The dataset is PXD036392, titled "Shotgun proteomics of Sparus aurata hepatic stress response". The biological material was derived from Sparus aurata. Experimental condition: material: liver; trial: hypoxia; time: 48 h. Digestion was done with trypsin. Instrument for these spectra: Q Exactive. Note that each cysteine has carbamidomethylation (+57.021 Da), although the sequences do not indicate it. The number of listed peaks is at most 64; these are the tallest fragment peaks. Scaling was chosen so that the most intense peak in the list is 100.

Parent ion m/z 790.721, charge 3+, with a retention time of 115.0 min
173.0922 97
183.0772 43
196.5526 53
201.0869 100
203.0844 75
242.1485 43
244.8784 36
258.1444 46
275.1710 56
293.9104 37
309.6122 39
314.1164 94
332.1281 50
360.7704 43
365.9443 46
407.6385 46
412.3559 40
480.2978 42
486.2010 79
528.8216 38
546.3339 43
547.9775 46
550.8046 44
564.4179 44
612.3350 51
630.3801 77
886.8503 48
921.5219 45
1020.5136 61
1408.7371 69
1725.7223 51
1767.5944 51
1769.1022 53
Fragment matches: 201.0869 (b2), 173.0922 (a2), 314.1164 (b3-H2O), 486.2010 (b5-H2O), 630.3801 (y5), 203.0844 (internal-AM), 1408.7371 (y12), 275.1710 (y2), 612.3350 (y10^2), 332.1281 (b3), 258.1444 (y2-NH3), 183.0772 (b2-H2O), 242.1485 (internal-LQ)
Candidate: EAMATSEELGQDLEHVELLQK
Estimated probability: 0.90
Molecular formula: C100H164N26O38S; Cleavages seen: 6 of 20; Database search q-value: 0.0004; Source protein: Spectrin alpha chain, non-erythrocytic 1 (SPTAN1, A0A671Y1K4); Organism: Sparus aurata; Measured neutral mass: 2369.141 Da